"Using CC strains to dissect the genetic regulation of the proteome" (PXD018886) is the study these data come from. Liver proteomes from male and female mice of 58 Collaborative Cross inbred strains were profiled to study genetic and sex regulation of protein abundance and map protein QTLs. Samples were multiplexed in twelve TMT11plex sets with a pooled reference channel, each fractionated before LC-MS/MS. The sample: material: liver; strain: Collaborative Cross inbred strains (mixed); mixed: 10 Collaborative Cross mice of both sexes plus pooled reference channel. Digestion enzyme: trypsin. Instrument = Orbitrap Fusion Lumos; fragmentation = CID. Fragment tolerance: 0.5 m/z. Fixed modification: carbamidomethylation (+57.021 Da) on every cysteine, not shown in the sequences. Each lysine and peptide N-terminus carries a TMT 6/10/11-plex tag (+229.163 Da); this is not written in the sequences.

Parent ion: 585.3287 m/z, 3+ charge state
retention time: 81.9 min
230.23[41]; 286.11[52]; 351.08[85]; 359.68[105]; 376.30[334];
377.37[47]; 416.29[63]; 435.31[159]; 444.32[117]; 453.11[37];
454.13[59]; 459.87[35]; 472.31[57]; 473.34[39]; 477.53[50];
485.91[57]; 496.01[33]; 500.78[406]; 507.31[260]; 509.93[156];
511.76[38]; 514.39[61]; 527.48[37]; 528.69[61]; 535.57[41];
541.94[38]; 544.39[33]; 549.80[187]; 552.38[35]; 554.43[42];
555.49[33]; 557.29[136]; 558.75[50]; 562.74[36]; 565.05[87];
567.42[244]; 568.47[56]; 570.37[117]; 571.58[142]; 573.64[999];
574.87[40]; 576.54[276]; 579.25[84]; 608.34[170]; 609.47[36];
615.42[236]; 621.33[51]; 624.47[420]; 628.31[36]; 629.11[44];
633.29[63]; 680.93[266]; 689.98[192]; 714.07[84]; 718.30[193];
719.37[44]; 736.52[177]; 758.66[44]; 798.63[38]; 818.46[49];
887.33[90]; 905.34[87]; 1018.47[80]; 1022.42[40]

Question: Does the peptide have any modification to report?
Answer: Nope.

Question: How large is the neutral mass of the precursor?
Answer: The m/z less the proton mass (1.00728), all multiplied by 3, is 1752.964 Da.

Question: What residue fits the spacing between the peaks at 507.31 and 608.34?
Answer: Here the gap is 101.03, a match for threonine (T) with its residue mass of 101.05.

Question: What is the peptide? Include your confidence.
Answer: FGPWTSLQTMK
Confidence: near certain

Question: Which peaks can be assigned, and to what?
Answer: y1 = 376.30, b6-H2O++ = 444.32, b7-H2O++ = 500.78, y2 = 507.31, b7++ = 509.93, b8-H2O++ = 565.05, b8++ = 573.64, y3 = 608.34, y3 iso1 = 609.47, b9-H2O++ = 615.42, b9++ = 624.47, b10++ = 689.98, y4 = 736.52, b5 = 818.46, b6 = 905.34, b7 = 1018.47

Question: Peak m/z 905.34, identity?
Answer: Identity of m/z 905.34: b6 - the first 6 residues (FGPWTS), charge 1+.

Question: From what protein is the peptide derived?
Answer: S-methylmethionine--homocysteine S-methyltransferase BHMT2 (Bhmt2, Q91WS4), residues 210 to 220.

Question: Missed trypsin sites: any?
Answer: No missed sites.